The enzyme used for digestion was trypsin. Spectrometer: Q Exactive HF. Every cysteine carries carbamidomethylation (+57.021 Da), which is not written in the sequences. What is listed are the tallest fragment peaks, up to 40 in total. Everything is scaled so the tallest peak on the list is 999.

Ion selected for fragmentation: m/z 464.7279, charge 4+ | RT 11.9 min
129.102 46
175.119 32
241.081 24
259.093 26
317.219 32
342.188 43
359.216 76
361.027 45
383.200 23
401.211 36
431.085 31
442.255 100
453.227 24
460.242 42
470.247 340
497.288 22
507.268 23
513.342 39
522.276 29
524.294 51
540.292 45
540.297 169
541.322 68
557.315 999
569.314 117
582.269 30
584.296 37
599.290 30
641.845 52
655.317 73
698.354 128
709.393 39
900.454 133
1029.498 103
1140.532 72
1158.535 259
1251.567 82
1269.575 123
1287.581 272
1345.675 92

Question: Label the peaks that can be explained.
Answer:
175.119 → y1 +R
557.315 → y4 +PRE
900.454 → y7 +VED
1029.498 → y8 +E
1158.535 → y9 +E
1287.581 → y10 +E
342.188 → b3 +GRQ
470.247 → b4 +Q
569.314 → b5 +V
698.354 → b6 +E
442.255 → y3-H2O
540.292 → y4-NH3
655.317 → y5-NH3
1140.532 → y9-H2O
1269.575 → y10-H2O
541.322 → a5
241.081 → internal EE-H2O
259.093 → internal EE
383.200 → internal PRE

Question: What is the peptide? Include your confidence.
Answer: GRQQVEEEVEDPRER, probability 98%

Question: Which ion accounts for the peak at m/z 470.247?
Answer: m/z 470.247 is labelled b4, which refers to the first 4 residues (GRQQ), charge 1+.

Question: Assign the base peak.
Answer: m/z 557.315: y4, the last 4 residues (PRER), charge 1+.

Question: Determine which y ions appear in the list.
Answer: y1, y4, y7, y8, y9 and y10.

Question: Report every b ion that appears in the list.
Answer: b3, b4, b5 and b6.